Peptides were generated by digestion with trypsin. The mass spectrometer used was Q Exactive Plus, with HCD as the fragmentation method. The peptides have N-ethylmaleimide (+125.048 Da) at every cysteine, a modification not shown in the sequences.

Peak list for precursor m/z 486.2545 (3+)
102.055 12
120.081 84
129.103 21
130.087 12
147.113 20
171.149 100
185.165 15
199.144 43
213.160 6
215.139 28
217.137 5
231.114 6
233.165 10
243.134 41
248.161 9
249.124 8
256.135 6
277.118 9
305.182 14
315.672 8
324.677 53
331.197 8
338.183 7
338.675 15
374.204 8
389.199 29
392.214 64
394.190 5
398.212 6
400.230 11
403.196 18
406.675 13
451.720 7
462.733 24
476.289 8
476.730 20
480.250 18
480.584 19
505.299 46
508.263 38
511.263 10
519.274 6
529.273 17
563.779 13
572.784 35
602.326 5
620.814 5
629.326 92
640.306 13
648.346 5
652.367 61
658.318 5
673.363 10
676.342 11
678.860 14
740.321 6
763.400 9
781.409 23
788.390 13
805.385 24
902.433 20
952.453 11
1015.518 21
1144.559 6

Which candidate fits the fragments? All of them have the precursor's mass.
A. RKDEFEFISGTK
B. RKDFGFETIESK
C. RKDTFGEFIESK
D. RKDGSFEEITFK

Pick A, RKDEFEFISGTK. How many b and y ions does each candidate match? 15 for A, 3 for B, 5 for C and 3 for D.

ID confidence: 99%
Assigned peaks:
ion	m/z
immonium E	102.06
immonium F	120.08
y1-18	129.10
y1-17	130.09
y1	147.11
y2	248.16
int EF-28	249.12
b4-18^2	256.14
int EF	277.12
y3	305.18
b5^2	338.68
y4-18	374.20
y4	392.21
b6-18^2	394.19
b3	400.23
b6^2	403.20
b7^2	476.73
precursor-18^3	480.25
precursor-18^3+i	480.58
y5	505.30
b4-18	511.26
b4	529.27
a5	648.35
y6	652.37
b5	676.34
y7-18	763.40
y7	781.41
b6	805.39
b7	952.45